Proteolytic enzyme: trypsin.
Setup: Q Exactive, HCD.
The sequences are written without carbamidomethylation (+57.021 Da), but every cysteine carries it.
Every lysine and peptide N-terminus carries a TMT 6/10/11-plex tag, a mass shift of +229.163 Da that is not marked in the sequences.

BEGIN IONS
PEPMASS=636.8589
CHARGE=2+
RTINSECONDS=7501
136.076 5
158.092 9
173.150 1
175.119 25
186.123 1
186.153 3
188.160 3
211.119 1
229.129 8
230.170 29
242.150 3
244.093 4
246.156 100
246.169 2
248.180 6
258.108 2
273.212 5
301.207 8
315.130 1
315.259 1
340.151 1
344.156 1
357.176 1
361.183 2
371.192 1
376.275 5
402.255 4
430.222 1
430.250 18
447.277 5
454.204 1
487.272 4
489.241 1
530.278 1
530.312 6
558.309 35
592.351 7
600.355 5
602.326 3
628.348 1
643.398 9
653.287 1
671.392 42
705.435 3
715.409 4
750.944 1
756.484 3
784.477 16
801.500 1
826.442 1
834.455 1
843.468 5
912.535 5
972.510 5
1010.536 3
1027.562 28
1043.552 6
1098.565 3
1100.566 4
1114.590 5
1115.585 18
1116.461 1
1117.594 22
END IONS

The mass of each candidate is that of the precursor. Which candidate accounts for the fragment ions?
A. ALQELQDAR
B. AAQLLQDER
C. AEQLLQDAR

Choice C, AEQLLQDAR. The matched b and y ions number 12 for A, 3 for B and 15 for C.

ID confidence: 0.99
Interpreted peaks:
158.09 y1-NH3
175.12 y1
229.13 y2-NH3
230.17 whole tag
242.15 internal QL
244.09 internal QD
246.16 y2
258.11 internal EQ
273.21 a1
301.21 b1
315.13 internal QDA
344.16 y3-NH3
357.18 internal LQD
361.18 y3
371.19 internal EQL
402.26 a2
430.25 b2
489.24 y4
530.31 a3
558.31 b3
602.33 y5
628.35 parent-NH3(2+)
643.40 a4
671.39 b4
715.41 y6
756.48 a5
784.48 b5
826.44 y7-NH3
843.47 y7
912.54 b6
972.51 y8
1010.54 b7-NH3
1027.56 b7
Probable co-eluting peptide: QELAYNQQLSEK [z=3] - y1 376.28, b2 487.27, y3 592.35, b3 600.36, y4 705.44, b5 834.46